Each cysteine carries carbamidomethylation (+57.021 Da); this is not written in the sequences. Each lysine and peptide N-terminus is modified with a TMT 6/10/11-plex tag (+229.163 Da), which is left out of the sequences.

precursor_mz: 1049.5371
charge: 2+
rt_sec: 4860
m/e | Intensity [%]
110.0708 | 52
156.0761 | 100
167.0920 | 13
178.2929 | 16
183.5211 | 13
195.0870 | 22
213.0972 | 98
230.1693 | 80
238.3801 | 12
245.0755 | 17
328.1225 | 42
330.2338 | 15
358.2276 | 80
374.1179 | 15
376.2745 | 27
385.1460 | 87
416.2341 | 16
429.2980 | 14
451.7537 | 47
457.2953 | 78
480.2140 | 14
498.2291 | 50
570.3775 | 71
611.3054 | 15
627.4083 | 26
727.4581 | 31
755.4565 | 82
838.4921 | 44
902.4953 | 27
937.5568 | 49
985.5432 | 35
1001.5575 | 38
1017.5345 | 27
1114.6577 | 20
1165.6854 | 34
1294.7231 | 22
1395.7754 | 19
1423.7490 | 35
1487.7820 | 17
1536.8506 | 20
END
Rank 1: QVLGQM[Oxidation]VIDEELLGDGH, 99%
PTMs: oxidation on M6; Monoisotopic mass: 2097.0615 Da; Precursor mass error: -0.9 ppm; Bond coverage: 14 of 16; Precursor neutral mass: 2097.060 Da; Cleavage: one end was not made by the enzyme; Order not fixed by the main ion series: D9-E11
Explained peaks: y1 156.0761, y2 213.0972, y4 385.1460, b5 755.4565, intact tag 230.1693, b1 358.2276, b2 457.2953, b3 570.3775, Imm-H 110.0708, y5 498.2291, b7-CH4SO 937.5568, b6-CH4SO 838.4921, y3 328.1225, b7 1001.5575, b11-CH4SO 1423.7490, a5 727.4581, b6 902.4953, parent-CH4SO++ 1017.5345, b4 627.4083, y2-H2O 195.0870, b10-CH4SO 1294.7231, b8 1114.6577, b12-CH4SO 1536.8506, int DE 245.0755, a1 330.2338, int DEE 374.1179, y6 611.3054, y5-H2O 480.2140, a2 429.2980

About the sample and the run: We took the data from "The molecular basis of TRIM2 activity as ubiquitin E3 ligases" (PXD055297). Organisms in this study: Homo sapiens and Mus musculus. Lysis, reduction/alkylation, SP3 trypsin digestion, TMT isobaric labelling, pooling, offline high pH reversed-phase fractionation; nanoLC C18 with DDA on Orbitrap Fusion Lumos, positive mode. Conditions of this sample: method: TMT isobaric labelling, high pH reversed-phase fractionation, nanoLC-MS/MS DDA; fraction: fraction 10. Proteins were proteolysed with trypsin. For these spectra the fragmentation method was HCD.